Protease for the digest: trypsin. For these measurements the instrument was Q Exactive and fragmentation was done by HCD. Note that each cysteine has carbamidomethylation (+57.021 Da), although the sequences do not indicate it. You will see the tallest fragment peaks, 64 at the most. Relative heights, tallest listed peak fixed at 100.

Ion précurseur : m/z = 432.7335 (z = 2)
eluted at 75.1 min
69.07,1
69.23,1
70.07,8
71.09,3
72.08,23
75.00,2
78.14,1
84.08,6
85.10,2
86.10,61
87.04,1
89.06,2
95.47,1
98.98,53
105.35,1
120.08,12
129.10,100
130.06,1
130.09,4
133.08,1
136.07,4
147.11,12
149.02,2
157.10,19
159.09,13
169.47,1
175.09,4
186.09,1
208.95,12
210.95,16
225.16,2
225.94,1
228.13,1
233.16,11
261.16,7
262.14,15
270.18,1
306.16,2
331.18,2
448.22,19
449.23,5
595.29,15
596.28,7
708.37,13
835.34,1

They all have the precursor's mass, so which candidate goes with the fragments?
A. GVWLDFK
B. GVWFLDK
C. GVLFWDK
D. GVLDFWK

C
Matching the b and y ions to the spectrum gives 3 for A, 4 for B, 7 for C and 5 for D.

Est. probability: 99%
Peak annotations: 72.08 is V immonium; 84.08 is K-NH3 immonium; 86.10 is L/I immonium; 120.08 is F immonium; 129.10 is a2; 130.09 is y1-NH3; 147.11 is y1; 157.10 is b2; 159.09 is W immonium; 233.16 is int. LF-CO; 261.16 is int. LF; 262.14 is y2; 270.18 is b3; 448.22 is y3; 595.29 is y4; 708.37 is y5